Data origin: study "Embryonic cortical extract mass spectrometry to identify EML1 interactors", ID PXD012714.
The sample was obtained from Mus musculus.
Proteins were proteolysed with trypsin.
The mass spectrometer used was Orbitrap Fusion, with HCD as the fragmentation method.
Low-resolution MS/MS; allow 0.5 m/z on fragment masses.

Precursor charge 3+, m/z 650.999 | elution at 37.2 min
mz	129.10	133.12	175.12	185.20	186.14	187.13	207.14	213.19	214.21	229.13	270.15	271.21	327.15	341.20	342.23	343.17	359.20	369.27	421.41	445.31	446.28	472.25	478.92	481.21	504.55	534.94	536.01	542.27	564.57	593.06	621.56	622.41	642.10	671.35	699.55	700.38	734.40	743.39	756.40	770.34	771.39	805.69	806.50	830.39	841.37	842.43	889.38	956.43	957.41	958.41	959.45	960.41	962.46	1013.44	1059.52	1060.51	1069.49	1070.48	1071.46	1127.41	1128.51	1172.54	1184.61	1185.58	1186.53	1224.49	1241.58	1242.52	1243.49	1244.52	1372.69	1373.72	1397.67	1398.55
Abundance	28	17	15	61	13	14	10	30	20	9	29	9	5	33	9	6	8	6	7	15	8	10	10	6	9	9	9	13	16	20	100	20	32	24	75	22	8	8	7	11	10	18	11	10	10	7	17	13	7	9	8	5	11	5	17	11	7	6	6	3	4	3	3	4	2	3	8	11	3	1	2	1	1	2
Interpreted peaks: 175.12: y(1) | 213.19: y(3)^2 | 270.15: y(2)-H2O | 621.56: b(11)^2 | 671.35: b(12)^2 | 699.55: b(13)^2 | 734.40: y(13)^2 | 841.37: y(15)^2 | 889.38: y(16)^2 or b(16)^2 | 1185.58: b(10) | 1186.53: b(10) iso1 | 1242.52: b(11) | 1243.49: b(11) iso1 | 1398.55: b(13)
Plausible peptides:
- [Acetyl]-MPRGSRWGSQGVGQHLR [99%]
Protein: X-linked retinitis pigmentosa GTPase regulator (Rpgr, A0A067XG46) | Position in protein: 1-17 | Taxon: Mus musculus | Precursor neutral mass: 1949.975 Da | Order taken from the database: M1-P2, R3-G4, S5-Q10, H15-L16